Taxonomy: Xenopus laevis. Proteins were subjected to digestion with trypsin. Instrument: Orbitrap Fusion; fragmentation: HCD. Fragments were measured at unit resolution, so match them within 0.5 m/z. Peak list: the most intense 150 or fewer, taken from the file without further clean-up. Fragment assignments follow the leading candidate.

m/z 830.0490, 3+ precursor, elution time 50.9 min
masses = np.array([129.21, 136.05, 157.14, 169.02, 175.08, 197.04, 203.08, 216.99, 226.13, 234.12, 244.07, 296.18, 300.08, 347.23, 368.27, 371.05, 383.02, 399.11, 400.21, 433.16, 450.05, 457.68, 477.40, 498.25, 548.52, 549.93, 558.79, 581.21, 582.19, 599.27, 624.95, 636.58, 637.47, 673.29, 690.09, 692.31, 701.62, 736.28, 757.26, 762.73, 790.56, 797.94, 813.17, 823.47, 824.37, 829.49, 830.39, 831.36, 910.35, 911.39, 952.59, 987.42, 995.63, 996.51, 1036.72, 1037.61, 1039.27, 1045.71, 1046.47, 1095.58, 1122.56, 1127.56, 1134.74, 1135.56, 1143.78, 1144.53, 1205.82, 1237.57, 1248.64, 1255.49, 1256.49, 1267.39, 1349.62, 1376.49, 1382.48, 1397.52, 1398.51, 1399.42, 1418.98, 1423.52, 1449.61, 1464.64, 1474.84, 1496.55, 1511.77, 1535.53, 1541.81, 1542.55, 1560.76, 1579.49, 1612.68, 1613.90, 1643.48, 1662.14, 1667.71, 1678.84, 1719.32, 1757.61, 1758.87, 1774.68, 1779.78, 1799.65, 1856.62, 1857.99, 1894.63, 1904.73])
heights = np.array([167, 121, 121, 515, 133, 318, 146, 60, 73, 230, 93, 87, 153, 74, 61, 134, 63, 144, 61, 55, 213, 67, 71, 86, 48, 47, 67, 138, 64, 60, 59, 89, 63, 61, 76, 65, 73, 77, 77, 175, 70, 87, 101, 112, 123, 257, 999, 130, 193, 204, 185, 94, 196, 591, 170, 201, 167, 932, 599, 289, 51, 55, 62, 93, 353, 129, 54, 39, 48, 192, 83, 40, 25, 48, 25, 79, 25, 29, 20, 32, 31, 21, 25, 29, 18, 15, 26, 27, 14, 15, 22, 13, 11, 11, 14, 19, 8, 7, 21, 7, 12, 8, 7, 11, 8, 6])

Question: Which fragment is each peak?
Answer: {"234.12": "y(2)", "347.23": "y(3)", "450.05": "y(4)", "581.21": "y(5)", "823.47": "y(7)", "910.35": "y(8)", "1039.27": "y(9)", "1255.49": "y(11)", "952.59": "y(16)^2", "1045.71": "y(18)^2", "1143.78": "y(20)^2", "762.73": "y(20)^3", "203.08": "b(2)", "300.08": "b(3)", "399.11": "b(4)", "498.25": "b(5)", "1449.61": "b(13)", "1779.78": "b(16)", "433.16": "y(4)-NH3", "692.31": "y(6)-NH3", "175.08": "a(2)", "371.05": "a(4)", "987.42": "y(17)-NH3^2 or y(17)-H2O^2", "136.05": "immonium Y", "582.19": "y(5) 13C", "1256.49": "y(11) 13C"}

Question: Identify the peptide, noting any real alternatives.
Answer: SDPVVSYRETVSEESNQMCLSK - 99%

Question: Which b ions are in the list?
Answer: b2, b3, b4, b5, b13 and b16.

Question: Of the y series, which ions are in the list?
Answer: y2, y3, y4, y5, y7, y8, y9, y11, y16, y18 and y20.

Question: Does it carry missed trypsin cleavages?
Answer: Cleavage was missed after R8, for a total of 1.